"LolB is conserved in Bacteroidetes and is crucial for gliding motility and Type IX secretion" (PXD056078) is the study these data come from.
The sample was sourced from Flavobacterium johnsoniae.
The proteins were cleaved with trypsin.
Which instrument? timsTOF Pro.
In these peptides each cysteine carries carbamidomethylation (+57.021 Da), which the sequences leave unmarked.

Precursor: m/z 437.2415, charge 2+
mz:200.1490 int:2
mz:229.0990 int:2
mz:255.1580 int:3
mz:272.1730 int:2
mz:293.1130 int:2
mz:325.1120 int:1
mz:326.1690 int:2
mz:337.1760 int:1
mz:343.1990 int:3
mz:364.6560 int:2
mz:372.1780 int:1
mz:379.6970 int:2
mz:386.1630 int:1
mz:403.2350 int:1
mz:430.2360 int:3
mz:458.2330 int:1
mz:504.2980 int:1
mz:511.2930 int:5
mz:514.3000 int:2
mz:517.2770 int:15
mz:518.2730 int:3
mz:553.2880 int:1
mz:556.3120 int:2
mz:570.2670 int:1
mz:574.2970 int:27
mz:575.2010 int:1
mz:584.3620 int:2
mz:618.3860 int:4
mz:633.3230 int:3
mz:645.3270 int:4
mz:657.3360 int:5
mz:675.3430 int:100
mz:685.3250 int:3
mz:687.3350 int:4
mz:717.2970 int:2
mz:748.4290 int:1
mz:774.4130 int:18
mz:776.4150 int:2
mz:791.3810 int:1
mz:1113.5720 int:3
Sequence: VVTGSSAPR
Match confidence: very strong
PTMs: none
Molecular formula: C36H64N12O13
Theoretical neutral mass: 872.4716 Da
Error: -3.6 ppm
Bonds covered: 5 of 8
Peptide ends: one end was not made by the enzyme
Ion assignments: y2+ (272.1730), y5+ (517.2770), y6+ (574.2970), y7+ (675.3430), y8+ (774.4130), y7-H2O+ (657.3360)